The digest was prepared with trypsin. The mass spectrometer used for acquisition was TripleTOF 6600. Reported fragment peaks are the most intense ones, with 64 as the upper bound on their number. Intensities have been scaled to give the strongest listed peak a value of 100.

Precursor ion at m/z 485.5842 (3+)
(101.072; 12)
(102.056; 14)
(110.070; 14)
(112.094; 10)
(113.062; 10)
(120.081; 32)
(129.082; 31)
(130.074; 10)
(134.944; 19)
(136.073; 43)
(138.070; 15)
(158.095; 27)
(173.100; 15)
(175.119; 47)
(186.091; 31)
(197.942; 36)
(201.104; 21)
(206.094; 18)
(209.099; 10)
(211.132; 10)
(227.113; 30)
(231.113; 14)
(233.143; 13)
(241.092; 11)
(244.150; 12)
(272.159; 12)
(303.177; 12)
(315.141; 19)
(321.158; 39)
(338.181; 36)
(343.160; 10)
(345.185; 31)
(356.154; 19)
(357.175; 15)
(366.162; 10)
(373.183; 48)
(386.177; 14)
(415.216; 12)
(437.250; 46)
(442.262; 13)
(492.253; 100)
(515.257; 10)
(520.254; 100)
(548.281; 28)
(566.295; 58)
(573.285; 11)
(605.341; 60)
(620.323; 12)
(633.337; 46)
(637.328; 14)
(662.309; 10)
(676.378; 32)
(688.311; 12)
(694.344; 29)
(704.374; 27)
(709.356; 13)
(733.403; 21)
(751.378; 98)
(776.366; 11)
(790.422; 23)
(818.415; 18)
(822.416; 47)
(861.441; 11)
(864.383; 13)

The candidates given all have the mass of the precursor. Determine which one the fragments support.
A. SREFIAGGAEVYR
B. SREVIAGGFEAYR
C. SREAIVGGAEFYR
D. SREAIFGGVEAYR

A: SREFIAGGAEVYR. Series b and y, matched ions: 13 for A, 4 for B, 3 for C and 8 for D.

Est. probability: 0.99
Peaks accounted for:
520.254,b4+
751.378,y7+
605.341,a5+
566.295,y4+
373.183,b3+
822.416,y8+
175.119,y1+
633.337,b5+
437.250,y3+
136.073,immonium Y
321.158,y2-NH3+
338.181,y2+
120.081,immonium F
676.378,a6+
345.185,a3+
227.113,b2-NH3+
694.344,y6+
548.281,y4-H2O+
158.095,y1-NH3+
704.374,b6+
790.422,a8+
356.154,b3-NH3+
818.415,b8+
357.175,internal GAEV
102.056,immonium E
637.328,y5+